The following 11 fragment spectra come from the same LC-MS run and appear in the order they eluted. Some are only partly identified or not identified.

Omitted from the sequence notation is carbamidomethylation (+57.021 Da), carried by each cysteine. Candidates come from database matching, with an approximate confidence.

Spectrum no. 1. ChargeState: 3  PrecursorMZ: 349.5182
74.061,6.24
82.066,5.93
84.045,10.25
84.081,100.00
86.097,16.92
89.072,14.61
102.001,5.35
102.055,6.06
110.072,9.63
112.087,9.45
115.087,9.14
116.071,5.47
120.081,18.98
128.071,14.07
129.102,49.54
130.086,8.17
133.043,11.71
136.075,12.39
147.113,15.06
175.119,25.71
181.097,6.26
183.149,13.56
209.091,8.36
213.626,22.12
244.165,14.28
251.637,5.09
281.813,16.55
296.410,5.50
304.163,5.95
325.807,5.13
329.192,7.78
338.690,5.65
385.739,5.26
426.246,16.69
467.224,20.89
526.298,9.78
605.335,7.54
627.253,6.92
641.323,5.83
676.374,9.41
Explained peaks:
175.119: y1
605.335: y5
676.374: y6
338.690: y6 2+
133.043: a1
74.061: imm T
84.081: imm K-NH3
86.097: imm L/I
112.087: imm R-NH3
First choice: CPLASTNKR (90%)
Order not shown by the fragments: C1-L3, S5-K8

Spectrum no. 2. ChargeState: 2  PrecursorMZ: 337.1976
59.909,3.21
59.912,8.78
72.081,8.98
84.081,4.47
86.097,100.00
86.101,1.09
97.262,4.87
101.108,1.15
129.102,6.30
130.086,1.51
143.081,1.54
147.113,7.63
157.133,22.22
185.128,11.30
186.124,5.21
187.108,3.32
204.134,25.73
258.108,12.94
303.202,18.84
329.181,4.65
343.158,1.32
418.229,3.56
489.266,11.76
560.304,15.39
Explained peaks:
147.113: y1
204.134: y2
303.202: y3
418.229: y4
489.266: y5
560.304: y6
185.128: b2
129.102: y1-H2O
130.086: y1-NH3
186.124: y2-H2O
187.108: y2-NH3
157.133: a2
143.081: internal AA
258.108: internal AAD
72.081: imm V
84.081: imm K-NH3
86.097: imm L/I
101.108: imm K
First choice: LAADVGK (95%)
Order not shown by the fragments: none

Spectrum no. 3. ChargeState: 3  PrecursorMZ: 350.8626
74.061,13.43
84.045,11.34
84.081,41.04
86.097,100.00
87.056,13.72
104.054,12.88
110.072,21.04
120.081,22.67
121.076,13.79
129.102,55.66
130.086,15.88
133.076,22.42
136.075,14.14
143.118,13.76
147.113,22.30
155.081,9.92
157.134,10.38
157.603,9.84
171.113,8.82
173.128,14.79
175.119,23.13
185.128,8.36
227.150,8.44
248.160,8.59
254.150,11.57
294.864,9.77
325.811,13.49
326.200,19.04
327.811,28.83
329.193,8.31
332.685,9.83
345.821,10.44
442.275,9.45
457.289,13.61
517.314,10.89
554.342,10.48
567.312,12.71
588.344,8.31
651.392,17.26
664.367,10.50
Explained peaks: -
First choice: none found

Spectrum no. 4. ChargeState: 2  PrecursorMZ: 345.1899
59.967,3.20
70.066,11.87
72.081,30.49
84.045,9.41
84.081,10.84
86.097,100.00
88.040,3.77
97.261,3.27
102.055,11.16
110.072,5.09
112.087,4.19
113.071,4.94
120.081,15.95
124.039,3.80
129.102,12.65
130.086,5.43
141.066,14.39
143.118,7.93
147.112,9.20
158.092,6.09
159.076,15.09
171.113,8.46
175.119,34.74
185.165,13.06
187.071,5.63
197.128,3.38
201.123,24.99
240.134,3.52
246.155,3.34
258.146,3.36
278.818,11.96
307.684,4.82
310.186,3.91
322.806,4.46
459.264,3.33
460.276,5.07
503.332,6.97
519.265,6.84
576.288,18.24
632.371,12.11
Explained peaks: -
First choice: no reliable match

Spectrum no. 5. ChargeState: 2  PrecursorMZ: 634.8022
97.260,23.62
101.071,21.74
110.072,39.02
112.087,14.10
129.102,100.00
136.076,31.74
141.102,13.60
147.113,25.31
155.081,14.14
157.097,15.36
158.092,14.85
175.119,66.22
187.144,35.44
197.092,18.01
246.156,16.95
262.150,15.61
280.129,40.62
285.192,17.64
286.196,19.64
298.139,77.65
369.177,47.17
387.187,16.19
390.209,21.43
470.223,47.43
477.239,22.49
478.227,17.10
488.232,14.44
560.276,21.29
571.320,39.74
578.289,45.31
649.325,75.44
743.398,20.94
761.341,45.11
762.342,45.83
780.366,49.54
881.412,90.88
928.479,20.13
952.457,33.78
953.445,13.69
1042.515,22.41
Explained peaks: -
First choice: no peptide assigned

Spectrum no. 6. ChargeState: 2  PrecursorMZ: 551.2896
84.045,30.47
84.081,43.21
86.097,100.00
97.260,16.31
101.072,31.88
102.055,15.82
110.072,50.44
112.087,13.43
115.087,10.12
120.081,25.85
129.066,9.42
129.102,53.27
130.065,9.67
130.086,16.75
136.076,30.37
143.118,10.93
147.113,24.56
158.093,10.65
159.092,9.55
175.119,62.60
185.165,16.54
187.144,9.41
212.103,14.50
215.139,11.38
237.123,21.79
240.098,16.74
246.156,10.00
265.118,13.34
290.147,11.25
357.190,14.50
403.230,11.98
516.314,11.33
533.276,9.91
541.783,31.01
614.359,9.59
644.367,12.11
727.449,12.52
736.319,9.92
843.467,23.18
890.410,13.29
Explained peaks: -
First choice: none found

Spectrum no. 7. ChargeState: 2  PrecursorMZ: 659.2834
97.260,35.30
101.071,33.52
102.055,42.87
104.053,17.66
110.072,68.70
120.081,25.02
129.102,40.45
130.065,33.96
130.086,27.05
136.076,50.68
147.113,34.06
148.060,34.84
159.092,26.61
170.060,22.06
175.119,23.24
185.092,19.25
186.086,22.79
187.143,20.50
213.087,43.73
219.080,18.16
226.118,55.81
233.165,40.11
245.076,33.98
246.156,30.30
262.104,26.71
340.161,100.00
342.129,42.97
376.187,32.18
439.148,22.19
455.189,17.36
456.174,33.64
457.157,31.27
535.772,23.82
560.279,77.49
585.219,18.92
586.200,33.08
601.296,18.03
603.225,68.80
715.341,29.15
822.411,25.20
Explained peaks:
148.060: y1
262.104: y2
603.225: y5
376.187: b3
601.296: b5
715.341: b6
245.076: y2-NH3
585.219: y5-H2O
586.200: y5-NH3
233.165: a2
340.161: internal PQN
342.129: internal PDE
455.189: internal DPQN
456.174: internal NPDE
101.071: imm Q
102.055: imm E
120.081: imm F
First choice: IFDPQNPDENE (85%) or another sequence or form (15%)
Order not shown by the fragments: I1-D3, P4-Q5, P7-E9

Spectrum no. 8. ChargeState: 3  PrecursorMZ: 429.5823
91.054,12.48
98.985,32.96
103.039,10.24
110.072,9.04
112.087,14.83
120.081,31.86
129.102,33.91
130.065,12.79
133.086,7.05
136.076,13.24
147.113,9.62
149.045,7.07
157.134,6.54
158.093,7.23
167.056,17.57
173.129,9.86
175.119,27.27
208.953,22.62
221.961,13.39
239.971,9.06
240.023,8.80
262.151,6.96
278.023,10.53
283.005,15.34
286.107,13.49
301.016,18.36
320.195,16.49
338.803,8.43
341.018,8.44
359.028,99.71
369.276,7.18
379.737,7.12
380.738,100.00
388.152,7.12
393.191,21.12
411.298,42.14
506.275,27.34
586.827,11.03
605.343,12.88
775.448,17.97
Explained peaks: -
First choice: no peptide assigned

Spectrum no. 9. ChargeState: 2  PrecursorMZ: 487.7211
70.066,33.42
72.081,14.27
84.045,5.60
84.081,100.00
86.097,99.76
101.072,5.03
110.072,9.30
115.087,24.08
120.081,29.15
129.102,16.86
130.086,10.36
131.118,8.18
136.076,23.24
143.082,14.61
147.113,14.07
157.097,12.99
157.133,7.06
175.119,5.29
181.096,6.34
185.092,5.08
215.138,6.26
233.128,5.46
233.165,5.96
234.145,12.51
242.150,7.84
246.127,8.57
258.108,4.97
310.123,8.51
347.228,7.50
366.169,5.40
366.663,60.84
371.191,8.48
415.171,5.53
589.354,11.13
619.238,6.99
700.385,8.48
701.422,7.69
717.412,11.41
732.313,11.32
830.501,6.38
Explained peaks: -
First choice: unidentified

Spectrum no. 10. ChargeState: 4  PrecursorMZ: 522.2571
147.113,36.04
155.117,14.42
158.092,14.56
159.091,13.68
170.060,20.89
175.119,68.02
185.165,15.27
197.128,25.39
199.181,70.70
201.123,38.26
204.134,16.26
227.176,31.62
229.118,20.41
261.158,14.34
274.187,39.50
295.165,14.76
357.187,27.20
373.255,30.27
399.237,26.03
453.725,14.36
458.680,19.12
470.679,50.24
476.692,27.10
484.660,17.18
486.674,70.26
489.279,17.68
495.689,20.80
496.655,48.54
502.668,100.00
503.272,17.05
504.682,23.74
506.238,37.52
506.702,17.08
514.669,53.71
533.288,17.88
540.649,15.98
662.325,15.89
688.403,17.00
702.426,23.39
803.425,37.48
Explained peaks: -
First choice: not identified

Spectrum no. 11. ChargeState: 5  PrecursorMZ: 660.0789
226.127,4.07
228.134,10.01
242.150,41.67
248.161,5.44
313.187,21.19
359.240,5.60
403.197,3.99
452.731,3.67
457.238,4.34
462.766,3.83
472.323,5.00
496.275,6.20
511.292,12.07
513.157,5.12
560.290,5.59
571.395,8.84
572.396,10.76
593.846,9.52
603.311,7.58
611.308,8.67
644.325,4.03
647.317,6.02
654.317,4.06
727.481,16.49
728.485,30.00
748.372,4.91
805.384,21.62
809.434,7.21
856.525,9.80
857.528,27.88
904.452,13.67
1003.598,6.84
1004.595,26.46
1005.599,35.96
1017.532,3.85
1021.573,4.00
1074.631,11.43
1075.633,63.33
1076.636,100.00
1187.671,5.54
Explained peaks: -
First choice: no reliable match

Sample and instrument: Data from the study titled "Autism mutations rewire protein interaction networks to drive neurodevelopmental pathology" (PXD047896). Sample species: Homo sapiens. The study maps protein-protein interactions of 100 high-confidence autism risk genes and of patient-derived missense variants by affinity purification-mass spectrometry in HEK293T cells, with follow-up in Xenopus and human forebrain organoids. Protein abundance was also measured after knockdown in neural progenitor cells. Sample details: method: Orbitrap Fusion Lumos, label-free. Proteins were cut into peptides with trypsin. The peptide ions were fragmented by HCD.